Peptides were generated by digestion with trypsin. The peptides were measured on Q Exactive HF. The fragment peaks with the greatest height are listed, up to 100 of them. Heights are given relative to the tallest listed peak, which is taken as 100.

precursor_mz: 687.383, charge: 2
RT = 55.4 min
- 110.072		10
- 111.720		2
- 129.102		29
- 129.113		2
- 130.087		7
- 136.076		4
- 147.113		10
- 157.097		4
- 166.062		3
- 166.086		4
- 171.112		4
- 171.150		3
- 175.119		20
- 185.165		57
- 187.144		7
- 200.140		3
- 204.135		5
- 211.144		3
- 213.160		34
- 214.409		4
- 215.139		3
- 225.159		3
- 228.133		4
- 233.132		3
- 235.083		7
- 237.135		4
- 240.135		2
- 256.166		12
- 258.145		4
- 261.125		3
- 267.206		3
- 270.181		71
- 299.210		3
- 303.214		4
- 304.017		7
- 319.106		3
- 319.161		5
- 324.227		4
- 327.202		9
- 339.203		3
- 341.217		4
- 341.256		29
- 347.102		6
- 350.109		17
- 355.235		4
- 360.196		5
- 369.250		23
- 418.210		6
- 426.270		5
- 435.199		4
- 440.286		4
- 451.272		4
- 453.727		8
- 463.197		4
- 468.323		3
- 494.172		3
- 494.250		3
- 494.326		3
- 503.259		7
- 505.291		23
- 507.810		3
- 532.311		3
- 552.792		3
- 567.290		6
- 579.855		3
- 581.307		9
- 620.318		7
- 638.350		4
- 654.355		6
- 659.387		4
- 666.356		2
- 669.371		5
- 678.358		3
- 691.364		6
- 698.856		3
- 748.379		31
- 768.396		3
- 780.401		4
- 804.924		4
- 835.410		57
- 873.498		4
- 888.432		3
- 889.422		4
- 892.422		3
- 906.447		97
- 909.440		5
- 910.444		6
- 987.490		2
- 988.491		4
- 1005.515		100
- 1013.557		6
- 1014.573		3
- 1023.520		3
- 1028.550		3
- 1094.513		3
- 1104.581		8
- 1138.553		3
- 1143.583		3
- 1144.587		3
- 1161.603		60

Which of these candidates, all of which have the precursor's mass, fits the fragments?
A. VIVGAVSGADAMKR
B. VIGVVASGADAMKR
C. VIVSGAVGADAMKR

Option B, VIGVVASGADAMKR.

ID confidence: 99%
Peak labels:
int. GV-CO	129.10
imm R	129.11
int. GV	157.10
int. IG	171.11
y1	175.12
a2	185.17
b2	213.16
int. VAS-H2O	240.14
int. GVV	256.17
int. VAS	258.15
b3	270.18
y2	303.21
int. GVVA	327.20
a4	341.26
b4	369.25
y8 2+	418.21
y9 2+	453.73
b5	468.32
y10 2+	503.26
y4	505.29
y11 2+	552.79
y12 2+	581.31
y5	620.32
y7	748.38
y8	835.41
y9-H2O	888.43
y9-NH3	889.42
y9	906.45
y10-NH3	988.49
y10	1005.52
y11	1104.58
y12-NH3	1144.59
y12	1161.60